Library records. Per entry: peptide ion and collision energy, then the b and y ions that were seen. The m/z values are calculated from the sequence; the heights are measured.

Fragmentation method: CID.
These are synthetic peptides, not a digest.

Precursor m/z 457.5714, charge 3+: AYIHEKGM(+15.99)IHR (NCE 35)
<peaks>
175.119 : 120 = y1;
235.108 : 325 = b2;
312.178 : 48 = y2;
315.163 : 48 = y5^2+;
348.192 : 48 = b3;
371.698 : 12 = b6^2+;
400.208 : 24 = b7^2+;
425.262 : 108 = y3;
443.732 : 241 = y7^2+;
485.251 : 72 = b4;
512.261 : 1000 = y8^2+;
530.268 : 12 = b9^2+;
568.803 : 759 = y9^2+;
572.297 : 12 = y4;
598.798 : 169 = b10^2+;
614.293 : 36 = b5;
629.319 : 60 = y5;
650.335 : 96 = y10^2+;
742.388 : 12 = b6;
757.414 : 48 = y6;
886.456 : 24 = y7
</peaks>

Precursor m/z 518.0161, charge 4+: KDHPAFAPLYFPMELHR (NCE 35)
<peaks>
175.119 : 30 = y1;
213.135 : 10 = y3^2+;
229.120 : 30 = y5^3+;
244.129 : 10 = b2;
261.471 : 90 = y6^3+;
275.143 : 120 = b5^2+;
277.656 : 10 = y4^2+;
310.494 : 30 = y7^3+;
312.178 : 50 = y2;
326.512 : 30 = b9^3+;
343.176 : 20 = y5^2+;
348.677 : 40 = b6^2+;
364.848 : 10 = y8^3+;
381.188 : 160 = b3;
384.195 : 230 = b7^2+;
391.703 : 990 = y6^2+;
402.543 : 10 = y9^3+;
425.262 : 70 = y3;
429.889 : 40 = b11^3+;
432.722 : 60 = b8^2+;
434.894 : 840 = y10^3+;
458.573 : 90 = y11^3+;
462.240 : 40 = b12^3+;
465.237 : 310 = y7^2+;
478.241 : 20 = b4;
489.264 : 200 = b9^2+;
505.920 : 80 = b13^3+;
507.595 : 70 = y12^3+;
531.275 : 10 = y13^3+;
546.768 : 110 = y8^2+;
549.278 : 70 = b5;
554.305 : 140 = y4;
563.625 : 490 = y14^3+;
570.795 : 550 = b10^2+;
586.629 : 20 = b15^3+;
603.310 : 110 = y9^2+;
609.312 : 50 = y15^3+;
632.315 : 30 = b16^3+;
644.330 : 590 = b11^2+;
647.654 : 90 = y16^3+;
651.837 : 1000 = y10^2+;
685.345 : 140 = y5;
687.355 : 140 = y11^2+;
692.856 : 30 = b12^2+;
696.346 : 60 = b6;
758.376 : 30 = b13^2+;
760.890 : 430 = y12^2+;
767.383 : 140 = b7;
782.398 : 590 = y6;
796.408 : 10 = y13^2+;
822.898 : 40 = b14^2+;
844.935 : 10 = y14^2+;
879.440 : 10 = b15^2+;
929.466 : 60 = y7;
977.520 : 20 = b9;
1092.530 : 20 = y8
</peaks>

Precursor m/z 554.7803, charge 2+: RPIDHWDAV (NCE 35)
<peaks>
241.640 : 90 = b4^2+;
254.161 : 20 = b2;
310.169 : 20 = b5^2+;
367.245 : 30 = b3;
403.209 : 110 = b6^2+;
460.722 : 830 = b7^2+;
482.272 : 120 = b4;
490.230 : 30 = y4;
496.241 : 1000 = b8^2+;
619.331 : 170 = b5;
627.289 : 30 = y5;
742.315 : 10 = y6;
805.410 : 50 = b6;
920.437 : 20 = b7;
991.474 : 10 = b8
</peaks>

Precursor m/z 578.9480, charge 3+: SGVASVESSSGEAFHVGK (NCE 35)
<peaks>
244.129 : 130 = b3;
315.166 : 60 = b4;
402.198 : 30 = b5;
440.262 : 20 = y4;
466.235 : 20 = y9^2+;
501.267 : 20 = b6;
509.751 : 30 = y10^2+;
553.267 : 80 = y11^2+;
617.789 : 150 = y12^2+;
630.309 : 10 = b7;
658.367 : 20 = y6;
667.323 : 160 = y13^2+;
710.839 : 560 = y14^2+;
716.821 : 10 = b15^2+;
717.341 : 20 = b8;
746.357 : 1000 = y15^2+;
787.410 : 20 = y7;
794.866 : 20 = b17^2+;
795.892 : 230 = y16^2+;
824.402 : 50 = y17^2+
</peaks>

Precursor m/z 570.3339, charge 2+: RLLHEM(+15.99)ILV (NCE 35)
<peaks>
231.170 : 20 = y2;
344.254 : 10 = y3;
383.277 : 30 = b3;
398.710 : 180 = b6^2+;
455.252 : 920 = b7^2+;
491.290 : 10 = y4;
492.283 : 10 = y8^2+;
511.794 : 1000 = b8^2+;
520.335 : 100 = b4;
649.378 : 30 = b5;
757.391 : 20 = y6;
796.413 : 30 = b6;
909.497 : 50 = b7
</peaks>

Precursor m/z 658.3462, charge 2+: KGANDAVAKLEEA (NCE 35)
<peaks>
219.098 : 20 = y2;
257.161 : 10 = b3;
328.672 : 20 = b7^2+;
348.140 : 20 = y3;
364.190 : 50 = b8^2+;
371.204 : 70 = b4;
380.216 : 10 = y7^2+;
415.735 : 20 = y8^2+;
428.238 : 30 = b9^2+;
461.224 : 60 = y4;
473.248 : 10 = y9^2+;
484.780 : 130 = b10^2+;
486.231 : 240 = b5;
530.269 : 40 = y10^2+;
549.301 : 370 = b11^2+;
557.268 : 150 = b6;
565.788 : 30 = y11^2+;
589.319 : 150 = y5;
594.299 : 40 = y12^2+;
613.822 : 1000 = b12^2+;
727.373 : 450 = b8;
759.425 : 90 = y7;
830.462 : 210 = y8;
855.468 : 440 = b9;
945.489 : 50 = y9;
968.552 : 250 = b10;
1059.532 : 30 = y10;
1097.595 : 250 = b11;
1130.569 : 50 = y11;
1187.590 : 160 = y12
</peaks>

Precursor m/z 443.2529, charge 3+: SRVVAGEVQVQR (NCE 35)
<peaks>
175.119 : 151 = y1;
201.627 : 38 = y3^2+;
221.642 : 132 = b4^2+;
257.161 : 170 = b5^2+;
265.656 : 208 = y4^2+;
303.178 : 434 = y2;
315.190 : 340 = y5^2+;
343.209 : 38 = b3;
350.193 : 340 = b7^2+;
379.711 : 38 = y6^2+;
399.727 : 906 = b8^2+;
402.246 : 660 = y3;
408.222 : 94 = y7^2+;
463.756 : 566 = b9^2+;
513.314 : 717 = b5;
530.305 : 1000 = y4;
542.809 : 38 = y10^2+;
570.336 : 57 = b6;
577.320 : 472 = b11^2+;
629.373 : 151 = y5;
699.378 : 604 = b7;
798.447 : 151 = b8;
926.505 : 57 = b9
</peaks>

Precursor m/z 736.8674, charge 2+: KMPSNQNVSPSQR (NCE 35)
<peaks>
260.143 : 20 = b2;
487.262 : 180 = y4;
558.270 : 20 = b5;
574.294 : 250 = y5;
607.300 : 1000 = y11^2+;
649.812 : 10 = b12^2+;
673.363 : 460 = y6;
787.406 : 70 = y7;
899.440 : 50 = b8;
915.464 : 40 = y8;
986.472 : 50 = b9;
1029.507 : 40 = y9;
1116.539 : 30 = y10;
1213.592 : 310 = y11;
1298.616 : 20 = b12;
1344.632 : 20 = y12
</peaks>

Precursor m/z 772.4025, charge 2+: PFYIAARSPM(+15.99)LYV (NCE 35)
<peaks>
245.128 : 30 = b2;
281.150 : 20 = y2;
408.192 : 80 = b3;
512.268 : 10 = y9^2+;
521.276 : 70 = b4;
541.269 : 10 = y4;
575.789 : 180 = b10^2+;
592.313 : 80 = b5;
632.331 : 750 = b11^2+;
638.322 : 110 = y5;
663.350 : 70 = b6;
713.863 : 1000 = b12^2+;
723.876 : 20 = y12^2+;
725.354 : 120 = y6;
819.451 : 230 = b7;
881.455 : 90 = y7;
906.483 : 190 = b8;
952.492 : 130 = y8;
1023.529 : 160 = y9;
1136.613 : 60 = y10;
1150.571 : 70 = b10;
1263.655 : 90 = b11;
1299.677 : 60 = y11
</peaks>

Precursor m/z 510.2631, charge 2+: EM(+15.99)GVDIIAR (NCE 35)
<peaks>
175.119 : 90 = y1;
246.156 : 410 = y2;
277.085 : 40 = b2;
334.107 : 30 = b3;
359.240 : 760 = y3;
372.224 : 20 = y7^2+;
433.175 : 30 = b4;
445.742 : 30 = y8^2+;
472.324 : 240 = y4;
548.202 : 20 = b5;
587.351 : 1000 = y5;
661.286 : 100 = b6;
686.420 : 100 = y6;
743.441 : 400 = y7;
774.370 : 20 = b7;
845.407 : 10 = b8
</peaks>